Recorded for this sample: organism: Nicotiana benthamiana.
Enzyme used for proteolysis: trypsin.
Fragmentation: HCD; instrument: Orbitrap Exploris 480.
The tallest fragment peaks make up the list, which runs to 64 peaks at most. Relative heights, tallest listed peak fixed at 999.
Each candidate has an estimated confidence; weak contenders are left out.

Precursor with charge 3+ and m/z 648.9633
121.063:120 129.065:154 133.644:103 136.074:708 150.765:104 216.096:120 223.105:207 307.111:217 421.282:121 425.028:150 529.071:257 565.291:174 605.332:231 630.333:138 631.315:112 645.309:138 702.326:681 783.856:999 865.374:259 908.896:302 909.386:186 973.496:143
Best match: GASYYNC(cam)RPGAQANPYR
Posterior probability: 90%
Modified residues: carbamidomethylation on C7
Elemental formula: C83H121N27O26S
Calculated mass: 1943.8697 Da
Backbone bonds with an ion: 6 of 16
Order taken from the database: G1-A2, R8-R17
Annotated peaks: 129.07 b2 | 136.07 imm(Y) | 216.10 b3 | 565.29 y10^2+ | 645.31 y11^2+ | 702.33 y12^2+ | 783.86 y13^2+ | 908.90 y15^2+